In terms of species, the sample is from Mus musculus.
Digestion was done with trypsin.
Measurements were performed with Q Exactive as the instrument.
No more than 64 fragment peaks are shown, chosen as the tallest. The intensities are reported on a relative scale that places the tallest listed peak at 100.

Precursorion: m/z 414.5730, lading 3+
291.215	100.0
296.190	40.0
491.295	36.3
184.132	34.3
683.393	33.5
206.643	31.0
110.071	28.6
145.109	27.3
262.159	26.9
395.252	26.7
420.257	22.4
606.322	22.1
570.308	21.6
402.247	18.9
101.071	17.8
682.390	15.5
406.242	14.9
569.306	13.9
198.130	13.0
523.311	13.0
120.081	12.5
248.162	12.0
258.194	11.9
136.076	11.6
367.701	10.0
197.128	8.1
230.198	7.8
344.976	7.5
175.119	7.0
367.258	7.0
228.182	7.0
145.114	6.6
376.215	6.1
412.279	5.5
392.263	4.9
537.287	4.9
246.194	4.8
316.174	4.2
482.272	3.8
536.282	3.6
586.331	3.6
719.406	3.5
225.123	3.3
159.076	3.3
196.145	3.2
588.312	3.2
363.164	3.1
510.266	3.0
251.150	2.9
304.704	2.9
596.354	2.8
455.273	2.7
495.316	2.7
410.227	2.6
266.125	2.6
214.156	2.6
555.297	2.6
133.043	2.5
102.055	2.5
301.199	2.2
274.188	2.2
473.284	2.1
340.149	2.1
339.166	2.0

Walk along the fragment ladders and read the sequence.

The precursor has m/z 414.5730 and charge 3+, which gives a neutral mass of 1240.697 Da.

The y series is read from the C-terminus and starts from water plus a proton (19.018):
y1 291.215: +272.197 = K(+144.10)
y2 420.257: +129.042 = E
y3 491.295: +71.038 = A
y4 606.322: +115.027 = D
y5 719.406: +113.084 = L/I
Spacing between the final y ion and MH+: 522.30 = an unassigned stretch

b ions read from the N-terminal end; the starting point is a proton (1.007):
b1 258.194: +257.187 = L/I with the terminal +144.10
b2 395.252: +137.058 = H
b3 523.311: +128.059 = Q

So the match is (itraq4)-LHQLDAEK(itraq4), and its mass works out to 1240.702 Da. The mass differences alone cannot distinguish L from I.

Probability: 99%
What each peak is: y1 291.215 | y2 420.257 | y3 491.295 | y4 606.322 | y5 719.406 | b1 258.194 | b2 395.252 | b2++ 198.130 | b3 523.311 | b3++ 262.159 | b5++ 376.215 | y1-NH3 274.188 | y2-H2O 402.247 | y3-H2O 473.284 | y4-H2O 588.312 | b5-NH3++ 367.701 | a1 230.198 | a2 367.258 | a3 495.316 | internal-HQ 266.125 | imm. Q 101.071 | imm. E 102.055 | imm. H 110.071 | tag ion 145.109